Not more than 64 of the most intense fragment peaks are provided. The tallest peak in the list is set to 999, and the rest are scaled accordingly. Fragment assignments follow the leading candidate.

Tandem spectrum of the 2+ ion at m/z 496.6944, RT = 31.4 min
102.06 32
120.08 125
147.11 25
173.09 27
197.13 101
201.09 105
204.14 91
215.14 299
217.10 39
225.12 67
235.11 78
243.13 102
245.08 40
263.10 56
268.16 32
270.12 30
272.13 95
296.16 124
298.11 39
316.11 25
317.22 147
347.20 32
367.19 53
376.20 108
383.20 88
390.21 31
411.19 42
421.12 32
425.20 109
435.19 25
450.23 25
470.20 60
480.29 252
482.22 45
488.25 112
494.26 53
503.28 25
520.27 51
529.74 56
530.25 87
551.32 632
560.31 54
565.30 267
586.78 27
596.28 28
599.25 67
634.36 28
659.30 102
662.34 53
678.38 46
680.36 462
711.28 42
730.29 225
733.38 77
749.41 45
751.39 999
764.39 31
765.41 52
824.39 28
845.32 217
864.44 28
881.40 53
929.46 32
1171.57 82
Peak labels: 102.06 -> immonium E | 120.08 -> immonium F | 147.11 -> y1 | 235.11 -> a2 | 263.10 -> b2 | 470.20 -> y3 | 599.25 -> y4 | 730.29 -> y5 | 845.32 -> y6
Best match: FDMEC[Carbamidomethyl]YK [0.90]
Modified residues: carbamidomethylation on C5
Chemical formula: C43H61N9O14S2
Precursor mass error: -3.7 ppm
Backbone bonds with an ion: 5 of 6
Observed mass: 991.374 Da

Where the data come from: The peptides come from proteins digested with trypsin.